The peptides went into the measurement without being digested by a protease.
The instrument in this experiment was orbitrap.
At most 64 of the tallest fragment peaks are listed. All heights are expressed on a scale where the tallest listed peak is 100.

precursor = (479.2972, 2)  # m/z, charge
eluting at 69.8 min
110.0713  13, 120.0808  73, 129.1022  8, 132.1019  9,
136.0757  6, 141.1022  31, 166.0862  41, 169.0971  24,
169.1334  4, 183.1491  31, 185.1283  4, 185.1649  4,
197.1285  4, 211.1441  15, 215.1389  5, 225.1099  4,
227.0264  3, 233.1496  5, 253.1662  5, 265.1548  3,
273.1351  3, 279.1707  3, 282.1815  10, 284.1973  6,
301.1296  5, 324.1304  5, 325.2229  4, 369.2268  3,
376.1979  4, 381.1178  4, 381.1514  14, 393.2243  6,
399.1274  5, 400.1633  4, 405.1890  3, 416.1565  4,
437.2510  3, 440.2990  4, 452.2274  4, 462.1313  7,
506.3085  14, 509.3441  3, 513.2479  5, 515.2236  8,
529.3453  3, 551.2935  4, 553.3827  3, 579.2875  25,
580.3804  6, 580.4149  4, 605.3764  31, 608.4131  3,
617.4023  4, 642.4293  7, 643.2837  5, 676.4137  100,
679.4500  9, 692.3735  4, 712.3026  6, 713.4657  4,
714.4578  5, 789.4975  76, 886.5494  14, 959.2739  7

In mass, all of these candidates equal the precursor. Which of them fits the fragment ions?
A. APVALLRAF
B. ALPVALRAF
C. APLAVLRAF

Option C, APLAVLRAF. Totals of matched b and y ions: 6 for A, 7 for B and 9 for C.

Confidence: 0.99
Fragment ions:
imm(F)	120.0808
a2	141.1022
y1	166.0862
b2	169.0971
int. PL-CO	183.1491
int. LA	185.1283
int. PL	211.1441
b3	282.1815
int. LAV	284.1973
y3-NH3	376.1979
y3	393.2243
int. AVLR	440.2990
y4	506.3085
y5	605.3764
y6	676.4137
y7	789.4975
y8	886.5494